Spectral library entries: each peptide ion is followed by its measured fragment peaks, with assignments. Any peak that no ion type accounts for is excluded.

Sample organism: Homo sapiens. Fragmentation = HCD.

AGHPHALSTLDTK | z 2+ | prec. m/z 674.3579
• 110.072 <100> imm H
• 129.103 <38> y1-H2O
• 130.087 <16> y1-NH3
• 147.114 <21> y1
• 185.130 <5> internal AL
• 207.126 <8> internal HP-CO
• 209.105 <10> internal HA
• 230.152 <28> y2-H2O
• 235.121 <78> internal HP
• 248.116 <58> b3-H2O
• 248.162 <87> y2
• 266.127 <87> b3
• 306.158 <11> internal PHA
• 363.190 <16> y3
• 419.244 <11> internal PHAL
• 472.245 <7> a5
• 500.240 <14> b5
• 571.279 <17> b6
• 577.324 <11> y5
• 664.357 <22> y6
• 684.367 <24> b7
• 777.440 <17> y7
• 848.476 <29> y8
• 967.521 <12> b10-H2O
• 985.531 <24> b10
• 1064.590 <13> y10-H2O
• 1082.589 <85> y10
• 1100.554 <32> b11
Conf.: secure, 99%

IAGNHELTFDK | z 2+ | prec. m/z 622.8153
• 120.081 <15> imm F
• 129.102 <32> y1-H2O
• 130.086 <16> y1-NH3
• 147.113 <39> y1
• 157.133 <21> a2
• 185.128 <23> b2
• 187.143 <6> internal LT-CO
• 215.138 <7> internal LT
• 262.139 <31> y2
• 409.207 <16> y3
• 445.219 <26> y7^2
• 493.249 <6> b5
• 510.254 <18> y4
• 521.750 <6> y9-H2O^2
• 522.245 <17> y9-NH3^2
• 530.754 <55> y9^2
• 557.762 <16> y10-NH3^2
• 566.274 <100> y10^2
• 613.806 <20> precursor-H2O^2
• 614.304 <31> precursor-NH3^2
• 752.382 <28> y6
• 836.422 <16> b8
• 889.444 <18> y7
• 1060.506 <44> y9
• 1098.520 <20> b10
• 1131.539 <17> y10
Conf.: secure, 99%

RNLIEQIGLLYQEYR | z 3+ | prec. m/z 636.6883
• 136.077 <14> imm Y
• 143.119 <3> internal IG-CO
• 171.114 <3> internal IG
• 175.120 <9> y1
• 240.100 <7> internal EQ-H2O
• 249.162 <8> b4^2
• 258.111 <6> internal EQ
• 277.157 <3> internal LY
• 284.199 <5> internal IGL
• 292.132 <4> internal YQ
• 313.687 <3> b5^2
• 338.185 <26> y2
• 379.680 <4> y5^2
• 384.238 <7> b3
• 434.261 <3> b7^2
• 436.223 <3> y6^2
• 462.770 <11> b8^2
• 467.229 <18> y3
• 497.324 <19> b4
• 519.313 <7> b9^2
• 577.277 <3> y4-H2O
• 578.264 <6> y4-NH3
• 595.288 <42> y4
• 626.368 <16> b5
• 736.416 <3> b6-H2O
• 754.427 <47> b6
• 758.353 <100> y5
• 839.515 <4> a7
• 867.512 <12> b7
• 871.438 <41> y6
• 924.534 <42> b8
• 984.523 <10> y7
• 1037.618 <34> b9
• 1041.545 <29> y8
• 1150.704 <9> b10
• 1154.629 <3> y9
Conf.: secure, 99%

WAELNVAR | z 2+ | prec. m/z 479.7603
• 158.096 <13> y1-NH3
• 159.092 <56> imm W
• 175.119 <38> y1
• 230.129 <11> a2
• 246.157 <8> y2
• 258.125 <15> b2
• 459.266 <18> y4
• 572.354 <45> y5
• 701.396 <100> y6
• 772.429 <98> y7
Conf.: secure, 99%